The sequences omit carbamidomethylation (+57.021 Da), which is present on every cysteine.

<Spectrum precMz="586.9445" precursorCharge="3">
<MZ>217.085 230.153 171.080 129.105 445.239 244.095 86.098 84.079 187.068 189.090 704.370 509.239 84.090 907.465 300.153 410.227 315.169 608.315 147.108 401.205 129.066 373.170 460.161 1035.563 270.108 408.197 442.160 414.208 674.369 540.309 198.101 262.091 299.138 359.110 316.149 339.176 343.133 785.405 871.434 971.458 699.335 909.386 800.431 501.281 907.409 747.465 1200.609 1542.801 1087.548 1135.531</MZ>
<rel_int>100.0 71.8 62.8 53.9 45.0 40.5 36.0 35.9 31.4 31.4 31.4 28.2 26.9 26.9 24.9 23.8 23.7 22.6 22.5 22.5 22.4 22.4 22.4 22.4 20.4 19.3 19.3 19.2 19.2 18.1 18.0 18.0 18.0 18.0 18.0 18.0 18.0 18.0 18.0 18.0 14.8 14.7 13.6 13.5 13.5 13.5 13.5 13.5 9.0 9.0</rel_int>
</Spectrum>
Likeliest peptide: TDAGDVTKGELYTNM[Oxidation]K, 90%
Mods: oxidation on M15 | Precursor error: -1.4 ppm | Matched intensity: 48% | Cleavages seen: 7 of 15 | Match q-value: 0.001 | From protein: Foldase protein PrsA (prsA, P24327)
Peak identities:
- 408.197: y(3)
- 509.239: y(4)
- 785.405: y(6)
- 971.458: y(8)
- 1200.609: y(10)
- 217.085: b(2)
- 1087.548: b(11)
- 129.105: y(1)-18
- 230.153: y(2)-64
- 608.315: y(5)-64
- 907.465: y(8)-64
- 1035.563: y(9)-64
- 699.335: y(12)-17^2+
- 270.108: b(3)-18
- 442.160: b(5)-18
- 414.208: b(9)-18^2+
- 189.090: a(2)
- 244.095: internal DAG
- 315.169: internal KGE
- 86.098: Imm-L/I

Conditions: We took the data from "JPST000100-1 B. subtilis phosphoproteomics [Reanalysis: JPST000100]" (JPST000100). This one is from Bacillus subtilis. Experimental condition: extract: phosphopeptide enrichment. The proteins had been digested by trypsin. Instrument for these spectra: TripleTOF 5600.